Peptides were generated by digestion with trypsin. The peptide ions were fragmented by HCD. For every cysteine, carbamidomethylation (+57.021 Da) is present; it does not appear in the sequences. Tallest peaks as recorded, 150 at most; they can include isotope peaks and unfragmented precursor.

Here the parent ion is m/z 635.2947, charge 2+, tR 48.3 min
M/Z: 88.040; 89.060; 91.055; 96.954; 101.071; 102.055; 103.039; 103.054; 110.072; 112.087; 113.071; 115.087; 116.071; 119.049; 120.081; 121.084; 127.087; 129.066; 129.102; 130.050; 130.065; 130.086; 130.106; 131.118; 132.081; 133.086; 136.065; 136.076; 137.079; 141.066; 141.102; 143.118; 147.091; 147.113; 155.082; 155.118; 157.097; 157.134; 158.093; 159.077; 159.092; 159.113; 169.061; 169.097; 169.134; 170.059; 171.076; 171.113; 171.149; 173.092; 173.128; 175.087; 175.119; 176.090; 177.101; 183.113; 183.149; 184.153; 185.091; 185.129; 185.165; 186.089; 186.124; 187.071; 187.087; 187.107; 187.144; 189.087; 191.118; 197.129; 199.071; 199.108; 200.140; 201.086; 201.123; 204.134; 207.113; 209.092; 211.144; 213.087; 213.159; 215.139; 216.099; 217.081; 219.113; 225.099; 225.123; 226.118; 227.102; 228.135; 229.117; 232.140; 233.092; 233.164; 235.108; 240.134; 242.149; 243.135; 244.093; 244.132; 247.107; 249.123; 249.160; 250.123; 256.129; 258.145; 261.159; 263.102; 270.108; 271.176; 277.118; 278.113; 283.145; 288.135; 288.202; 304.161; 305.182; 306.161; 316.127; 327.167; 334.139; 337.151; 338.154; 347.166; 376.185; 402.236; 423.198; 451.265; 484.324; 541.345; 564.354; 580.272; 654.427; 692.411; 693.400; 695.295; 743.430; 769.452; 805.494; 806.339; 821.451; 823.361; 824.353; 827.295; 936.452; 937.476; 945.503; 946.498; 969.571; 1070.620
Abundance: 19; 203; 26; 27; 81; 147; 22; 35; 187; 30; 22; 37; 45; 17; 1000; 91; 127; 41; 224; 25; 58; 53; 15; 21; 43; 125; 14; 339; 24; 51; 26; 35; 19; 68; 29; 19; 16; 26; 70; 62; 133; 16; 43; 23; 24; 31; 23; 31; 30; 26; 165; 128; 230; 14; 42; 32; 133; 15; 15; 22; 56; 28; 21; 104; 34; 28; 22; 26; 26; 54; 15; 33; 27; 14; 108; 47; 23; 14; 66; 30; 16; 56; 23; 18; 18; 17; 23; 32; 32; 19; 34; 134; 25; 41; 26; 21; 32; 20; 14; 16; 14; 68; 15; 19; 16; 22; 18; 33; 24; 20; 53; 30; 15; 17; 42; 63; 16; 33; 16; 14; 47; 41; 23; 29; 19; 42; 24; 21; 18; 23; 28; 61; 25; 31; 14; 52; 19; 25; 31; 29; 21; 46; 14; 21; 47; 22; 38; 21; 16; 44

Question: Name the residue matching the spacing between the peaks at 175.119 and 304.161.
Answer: Observed 129.042, residue mass 129.043, matched to glutamate (E).

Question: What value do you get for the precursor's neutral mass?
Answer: The m/z less the proton mass (1.00728), all multiplied by 2, is 1268.575 Da.

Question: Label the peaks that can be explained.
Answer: y1 (175.119); y2 (304.161); y4 (580.272); y5 (695.295); y6 (823.361); b2 (187.071); b3 (334.139); y1-NH3 (158.093); b2-H2O (169.061); b3-H2O (316.127); a1 (102.055); a2 (159.077); Imm-D (88.040); Imm-Q (101.071); Imm-R-NH3 (112.087); Imm-F (120.081); Imm-F isotope (121.084)

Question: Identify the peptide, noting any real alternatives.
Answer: EGFLQDFEER, 90%

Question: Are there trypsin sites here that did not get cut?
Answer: Missed cleavages: none.

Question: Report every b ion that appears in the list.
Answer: b2 and b3.

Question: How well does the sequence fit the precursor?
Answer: Calculated m/z 635.2909 implies an error of +5.9 ppm.